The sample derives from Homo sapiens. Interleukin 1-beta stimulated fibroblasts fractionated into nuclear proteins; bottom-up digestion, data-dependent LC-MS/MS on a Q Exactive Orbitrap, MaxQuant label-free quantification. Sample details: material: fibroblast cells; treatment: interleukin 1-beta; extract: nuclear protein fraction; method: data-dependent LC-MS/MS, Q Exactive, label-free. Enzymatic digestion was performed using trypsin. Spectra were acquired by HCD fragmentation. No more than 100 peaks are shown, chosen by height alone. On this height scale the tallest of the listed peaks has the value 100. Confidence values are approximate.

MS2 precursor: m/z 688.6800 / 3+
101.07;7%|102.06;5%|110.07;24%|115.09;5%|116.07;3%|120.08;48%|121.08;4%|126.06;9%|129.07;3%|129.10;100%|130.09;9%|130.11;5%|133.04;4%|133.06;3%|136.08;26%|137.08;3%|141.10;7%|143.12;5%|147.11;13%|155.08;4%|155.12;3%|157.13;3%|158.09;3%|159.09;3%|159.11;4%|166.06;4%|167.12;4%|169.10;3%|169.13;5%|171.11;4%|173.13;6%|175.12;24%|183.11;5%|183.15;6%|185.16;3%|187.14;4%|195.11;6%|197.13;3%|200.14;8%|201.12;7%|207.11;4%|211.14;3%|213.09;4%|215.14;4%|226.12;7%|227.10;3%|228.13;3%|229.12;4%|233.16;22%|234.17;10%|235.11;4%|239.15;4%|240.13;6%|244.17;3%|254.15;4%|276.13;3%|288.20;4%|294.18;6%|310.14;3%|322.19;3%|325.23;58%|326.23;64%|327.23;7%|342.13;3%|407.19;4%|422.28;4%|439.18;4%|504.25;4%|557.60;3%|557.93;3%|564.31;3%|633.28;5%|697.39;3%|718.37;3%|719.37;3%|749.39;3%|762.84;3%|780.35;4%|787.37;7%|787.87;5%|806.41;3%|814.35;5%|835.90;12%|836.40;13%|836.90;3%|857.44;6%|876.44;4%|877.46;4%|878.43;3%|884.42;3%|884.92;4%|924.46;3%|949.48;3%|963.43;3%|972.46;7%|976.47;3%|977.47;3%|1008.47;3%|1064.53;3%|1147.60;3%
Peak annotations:
ion	m/z
y1	147.11
y2	294.18
y3	422.28
y5	697.39
y6	857.44
y7	972.46
y12 2+	787.37
y13 2+	835.90
y14 2+	884.42
b2	200.14
y1-H2O	129.10
y1-NH3	130.09
b2-NH3	183.11
Q immonium	101.07
E immonium	102.06
F immonium	120.08
C(cam) immonium	133.04
F immonium isotope	121.08
y1-H2O isotope	130.11
y12 2+ isotope	787.87
y13 2+ isotope	836.40
y13 2+ 2nd isotope	836.90
y14 2+ isotope	884.92
Peptide matches:
* AKPPPPDEFLDC(+57.02)FQKFK [0.99]
Modifications: carbamidomethylation on C12
Formula: C97H142N22O26S
Calculated monoisotopic mass: 2063.0186 Da
Precursor error: -0.2 ppm
Bond coverage: 10 of 16
Observed mass: 2063.018 Da
Stretches of unproven order: A1-K2, P6-L10, F13-Q14